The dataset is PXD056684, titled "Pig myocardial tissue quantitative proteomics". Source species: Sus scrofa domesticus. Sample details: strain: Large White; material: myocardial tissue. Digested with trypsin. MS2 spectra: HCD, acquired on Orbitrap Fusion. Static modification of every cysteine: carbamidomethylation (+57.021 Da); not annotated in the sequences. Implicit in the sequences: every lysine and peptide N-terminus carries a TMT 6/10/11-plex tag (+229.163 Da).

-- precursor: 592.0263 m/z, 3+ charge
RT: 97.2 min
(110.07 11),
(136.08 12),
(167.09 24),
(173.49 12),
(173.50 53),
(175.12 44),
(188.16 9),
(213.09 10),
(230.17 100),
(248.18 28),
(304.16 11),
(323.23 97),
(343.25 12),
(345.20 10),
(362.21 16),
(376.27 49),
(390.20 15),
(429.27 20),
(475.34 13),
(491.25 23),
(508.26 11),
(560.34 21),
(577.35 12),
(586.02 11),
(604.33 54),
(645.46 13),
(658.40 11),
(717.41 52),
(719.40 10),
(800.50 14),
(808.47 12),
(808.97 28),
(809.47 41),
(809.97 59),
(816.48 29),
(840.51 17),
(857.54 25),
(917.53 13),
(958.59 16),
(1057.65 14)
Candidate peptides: {"CTLLVTPDLKR": "99%"}
Modifications: only the fixed ones; Chemical formula: C73[13C]8H142N18[15N]2O21S; Calculated monoisotopic mass: 1773.0588 Da
Fragment annotation: cleaved tag (230.17), y3^2+ (323.23), b3 (604.33), b4 (717.41), y1 (175.12), b5 (816.48), y5 (857.54), b2 (491.25), y5^2+ (429.27), y5-17 (840.51), y6 (958.59), a1 (362.21), b1 (390.20), y7 (1057.65), b6 (917.53), y3 (645.46), y8-17^2+ (577.35), prec-18^3+ (586.02), PD internal (213.09)